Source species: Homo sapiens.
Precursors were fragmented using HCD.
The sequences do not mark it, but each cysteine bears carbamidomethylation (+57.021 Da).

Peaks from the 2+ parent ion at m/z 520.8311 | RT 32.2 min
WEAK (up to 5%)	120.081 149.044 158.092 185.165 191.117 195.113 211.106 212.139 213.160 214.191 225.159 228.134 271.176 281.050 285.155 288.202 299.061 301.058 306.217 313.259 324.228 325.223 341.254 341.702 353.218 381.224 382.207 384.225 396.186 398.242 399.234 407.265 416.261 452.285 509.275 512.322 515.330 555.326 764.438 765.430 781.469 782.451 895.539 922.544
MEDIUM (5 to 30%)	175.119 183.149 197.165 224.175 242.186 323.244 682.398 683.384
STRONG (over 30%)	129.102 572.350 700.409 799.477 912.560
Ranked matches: {"KIVQGVQLR": 0.99}
Chemical formula: C46H85N15O12
Error: -2.5 ppm
Backbone bonds with an ion: 8 of 8
Protein match: Brain-specific serine protease 4 (PRSS22, Q9GZN4)
Species: Homo sapiens
Stretches of unproven order: none
Peaks accounted for:
158.09	y1-NH3
175.12	y1
185.17	internal IV-CO
213.16	internal IV
214.19	a2
224.18	b2-H2O
225.16	b2-NH3
228.13	internal VQ
242.19	b2
271.18	y2-NH3
285.16	internal VQG
288.20	y2
313.26	a3
323.24	b3-H2O
324.23	b3-NH3
341.25	b3
384.23	internal VQGV
398.24	internal IVQG
399.23	y3-NH3
416.26	y3
452.29	b4-NH3
512.32	precursor-NH3++
515.33	y4
555.33	y5-NH3
572.35	y5
683.38	y6-NH3
700.41	y6
782.45	y7-NH3
799.48	y7
895.54	y8-NH3
912.56	y8